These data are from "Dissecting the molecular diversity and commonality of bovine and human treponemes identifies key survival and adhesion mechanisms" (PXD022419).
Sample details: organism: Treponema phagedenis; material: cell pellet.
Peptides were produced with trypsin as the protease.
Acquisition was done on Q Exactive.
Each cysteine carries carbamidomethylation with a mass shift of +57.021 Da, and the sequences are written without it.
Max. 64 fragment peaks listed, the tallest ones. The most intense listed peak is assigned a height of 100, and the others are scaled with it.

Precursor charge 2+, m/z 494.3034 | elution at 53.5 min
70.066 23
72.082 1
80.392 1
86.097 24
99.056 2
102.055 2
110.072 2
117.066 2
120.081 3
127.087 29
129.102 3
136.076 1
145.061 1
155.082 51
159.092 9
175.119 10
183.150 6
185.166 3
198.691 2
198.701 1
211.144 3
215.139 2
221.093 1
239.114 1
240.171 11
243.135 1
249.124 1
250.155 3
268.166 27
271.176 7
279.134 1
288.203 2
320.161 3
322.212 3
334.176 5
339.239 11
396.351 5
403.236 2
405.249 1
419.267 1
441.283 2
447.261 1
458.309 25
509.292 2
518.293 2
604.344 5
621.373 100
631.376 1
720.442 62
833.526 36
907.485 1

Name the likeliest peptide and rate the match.
GPLVYGLIR
Estimated confidence: high

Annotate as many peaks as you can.
Imm-P 70.07
Imm-V 72.08
Imm-L/I 86.10
a2 127.09
Imm-Y 136.08
b2 155.08
y1 175.12
PL-CO internal 183.15
PL internal 211.14
YG internal 221.09
a3 240.17
b3-H2O 250.16
b3 268.17
y2-NH3 271.18
y2 288.20
VYG internal 320.16
YGL internal 334.18
y4-NH3 441.28
YGLI internal 447.26
y4 458.31
y5-NH3 604.34
y5 621.37
y6 720.44
y7 833.53

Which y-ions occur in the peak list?
y1, y2, y4, y5, y6 and y7.

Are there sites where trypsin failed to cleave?
No missed sites.

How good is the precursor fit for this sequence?
With a calculated m/z of 494.3029, the error comes to +1.0 ppm.

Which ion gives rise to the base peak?
The peak at m/z 621.373 is the ion y5, which here means the last 5 residues (YGLIR), charge 1+.